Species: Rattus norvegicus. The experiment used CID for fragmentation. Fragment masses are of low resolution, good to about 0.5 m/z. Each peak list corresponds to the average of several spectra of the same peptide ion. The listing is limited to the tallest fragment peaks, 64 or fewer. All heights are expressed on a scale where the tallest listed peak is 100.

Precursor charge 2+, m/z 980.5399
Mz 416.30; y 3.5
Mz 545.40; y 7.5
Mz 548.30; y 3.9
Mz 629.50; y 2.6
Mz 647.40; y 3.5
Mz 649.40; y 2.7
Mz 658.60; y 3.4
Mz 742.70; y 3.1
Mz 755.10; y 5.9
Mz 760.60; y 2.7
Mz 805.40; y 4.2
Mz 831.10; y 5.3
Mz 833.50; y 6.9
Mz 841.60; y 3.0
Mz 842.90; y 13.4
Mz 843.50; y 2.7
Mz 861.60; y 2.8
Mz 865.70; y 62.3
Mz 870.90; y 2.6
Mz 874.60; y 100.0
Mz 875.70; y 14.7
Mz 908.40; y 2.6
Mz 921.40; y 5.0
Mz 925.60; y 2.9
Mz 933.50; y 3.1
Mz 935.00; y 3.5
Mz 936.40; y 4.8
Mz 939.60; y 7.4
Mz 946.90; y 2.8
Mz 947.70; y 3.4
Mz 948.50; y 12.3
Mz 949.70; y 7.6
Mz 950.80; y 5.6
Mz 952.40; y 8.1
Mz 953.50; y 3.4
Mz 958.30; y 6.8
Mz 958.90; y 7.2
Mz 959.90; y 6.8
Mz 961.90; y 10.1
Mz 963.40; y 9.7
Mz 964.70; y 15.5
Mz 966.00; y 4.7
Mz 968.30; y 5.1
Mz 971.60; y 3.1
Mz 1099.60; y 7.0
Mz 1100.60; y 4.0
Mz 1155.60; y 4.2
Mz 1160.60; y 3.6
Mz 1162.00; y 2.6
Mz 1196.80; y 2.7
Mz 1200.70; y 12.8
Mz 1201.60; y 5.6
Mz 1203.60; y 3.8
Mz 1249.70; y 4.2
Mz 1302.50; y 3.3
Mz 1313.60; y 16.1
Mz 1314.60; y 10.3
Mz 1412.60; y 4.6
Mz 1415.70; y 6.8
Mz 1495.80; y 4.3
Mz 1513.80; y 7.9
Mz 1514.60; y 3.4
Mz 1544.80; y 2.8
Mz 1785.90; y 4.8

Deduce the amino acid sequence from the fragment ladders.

The precursor ion at m/z 980.5399 carries charge 2+, so its neutral mass is 1959.065 Da.

y series read C-terminus first; origin at water plus a proton (19.018):
y 416.30: +397.28 = a stretch of undetermined residues
y 545.40: +129.10 = E
y 805.40: +260.00 = a gap consistent with E + M, or F + L/I, or L/I + M(+15.99), or P + Y
y 952.40: +147.00 = possibly F, or M(+15.99)
y 1099.60: +147.20 = F
y 1200.70: +101.10 = T
y 1313.60: +112.90 = L/I
y 1513.80: +200.20 = a gap consistent with A + E, or C + P, or L/I + S, or T + V
Beyond the last y ion, up to the whole peptide (MH+): 446.27 = a stretch of undetermined residues

Take a proton (1.007) as the start and read the b series from the N-terminus:
b 548.30: +547.29 = a stretch of undetermined residues
b 647.40: +99.10 = V
b 760.60: +113.20 = L/I
b 861.60: +101.00 = T
b 1155.60: +294.00 = a gap consistent with F + F, or F + M(+15.99), or M + Y, or M(+15.99) + M(+15.99)
b 1302.50: +146.90 = F
b 1415.70: +113.20 = L/I
b 1544.80: +129.10 = E
b 1785.90: +241.10 = a gap consistent with K/Q + L/I
Last b ion to MH+ minus water: 156.16 = R

b 548.30 plus y 1513.80 differs from the neutral mass plus two protons by 101.02 = T

Reading, N- to C-terminus: [446.27 Da]TVLTF[147.00 Da]FLE[241.10 Da]R (unresolved stretches are given as masses). L = Leu or Ile.

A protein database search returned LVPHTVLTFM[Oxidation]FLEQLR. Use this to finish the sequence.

446.27 = LVPH (calculated 446.264)
147.00 = M[Oxidation] (calculated 147.035)
241.10 = QL (calculated 241.143)
Calculated mass 1959.065 Da; observed 1959.065 Da.

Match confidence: confident
Assignments: y14^2+ at 874.60 | y14-H2O^2+ at 865.70 | y10 at 1313.60 | y9 at 1200.70 | y10 M+1 at 1314.60 | y7 at 952.40 | y12 at 1513.80 | y4 at 545.40 | y8 at 1099.60 | a8 at 833.50 | b12 at 1415.70 | y9 M+1 at 1201.60 | b15 at 1785.90 | y12-H2O at 1495.80 | b10 at 1155.60 | y6 at 805.40 | y8 M+1 at 1100.60 | b5 at 548.30 | y3 at 416.30 | b6 at 647.40 | y7 M+1 at 953.50 | b11 at 1302.50 | parent-H2O^2+ at 971.60 | b8 at 861.60 | b13 at 1544.80 | b7 at 760.60 | b8-H2O at 843.50 | b6-H2O at 629.50